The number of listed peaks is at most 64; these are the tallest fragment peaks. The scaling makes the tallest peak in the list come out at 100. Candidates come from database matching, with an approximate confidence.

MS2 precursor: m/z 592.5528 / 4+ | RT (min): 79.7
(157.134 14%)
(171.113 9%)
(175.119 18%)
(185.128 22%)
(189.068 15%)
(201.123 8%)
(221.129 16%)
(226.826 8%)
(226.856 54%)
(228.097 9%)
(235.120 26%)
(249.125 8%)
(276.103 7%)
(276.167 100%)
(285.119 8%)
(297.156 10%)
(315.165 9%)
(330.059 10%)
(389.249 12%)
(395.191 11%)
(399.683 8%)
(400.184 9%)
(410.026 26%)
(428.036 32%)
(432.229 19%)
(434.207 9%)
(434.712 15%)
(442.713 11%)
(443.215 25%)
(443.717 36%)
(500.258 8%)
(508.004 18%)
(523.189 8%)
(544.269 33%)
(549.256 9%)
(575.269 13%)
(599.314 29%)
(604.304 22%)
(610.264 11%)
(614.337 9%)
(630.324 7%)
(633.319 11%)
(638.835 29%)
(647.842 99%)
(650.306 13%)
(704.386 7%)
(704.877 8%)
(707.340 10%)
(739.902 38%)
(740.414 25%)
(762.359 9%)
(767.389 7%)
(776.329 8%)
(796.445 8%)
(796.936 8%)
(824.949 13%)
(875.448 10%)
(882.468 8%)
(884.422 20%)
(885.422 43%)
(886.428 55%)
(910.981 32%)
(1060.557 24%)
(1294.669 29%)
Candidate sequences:
1) MGSTGIGN[+0.9840]GIAIPHGKLEEDTLR (0.98)
Modifications: deamidation on N8; Theoretical neutral mass: 2366.1900 Da; Backbone bonds with an ion: 16 of 22; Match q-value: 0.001; Protein's organism: Escherichia coli; Measured neutral mass: 2366.182 Da; Order not shown by the fragments: M1-G2, T4-I6, G15-K16, E19-D20, T21-L22
Peak assignments:
y1 175.119
b2 189.068
b3 276.103
y3 389.249
y11+++ 432.229
y10++ 599.314
y5 633.319
y11-H2O++ 638.835
y11++ 647.842
y12++ 704.386
y13++ 739.902
y6 762.359
b9 776.329
y14++ 796.445
y15++ 824.949
y7 875.448
y16++ 882.468
y17++ 910.981
y9 1060.557
y11 1294.669

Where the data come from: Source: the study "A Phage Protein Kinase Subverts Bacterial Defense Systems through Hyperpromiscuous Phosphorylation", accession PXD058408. The sample was prepared from Escherichia coli. Experimental condition: material: cells. Protease for the digest: trypsin. Fragmentation by HCD.